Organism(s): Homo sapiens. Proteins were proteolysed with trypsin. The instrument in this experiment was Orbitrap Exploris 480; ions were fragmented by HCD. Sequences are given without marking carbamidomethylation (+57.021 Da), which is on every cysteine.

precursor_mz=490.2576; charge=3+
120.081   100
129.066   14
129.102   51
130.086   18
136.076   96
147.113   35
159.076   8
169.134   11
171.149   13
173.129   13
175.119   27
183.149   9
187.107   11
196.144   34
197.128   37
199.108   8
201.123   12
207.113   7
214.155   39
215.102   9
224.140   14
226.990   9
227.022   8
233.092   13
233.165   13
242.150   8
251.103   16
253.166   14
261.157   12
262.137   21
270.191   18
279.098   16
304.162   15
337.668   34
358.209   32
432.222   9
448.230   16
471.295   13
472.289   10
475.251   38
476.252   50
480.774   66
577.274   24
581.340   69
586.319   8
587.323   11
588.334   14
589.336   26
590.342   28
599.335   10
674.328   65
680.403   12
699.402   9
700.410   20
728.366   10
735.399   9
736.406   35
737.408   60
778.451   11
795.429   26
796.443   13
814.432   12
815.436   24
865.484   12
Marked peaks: 175.119 [y1 +R], 448.230 [y3 +CL], 577.274 [y4 +E], 674.328 [y5 +P], 337.668 [y5++], 270.191 [b2 +LR], 581.340 [b5 +PVD], 680.403 [b6 +V], 795.429 [b7 +D], 253.166 [b2-NH3]
Candidates, best first:
#1 LRPVDVDPECLR	0.99
PTMs: only the fixed ones
Calculated monoisotopic mass: 1467.7504 Da
Protein: Histone acetyltransferase KAT6A (KAT6A, Q92794)
Organism: Homo sapiens
Neutral mass: 1467.751 Da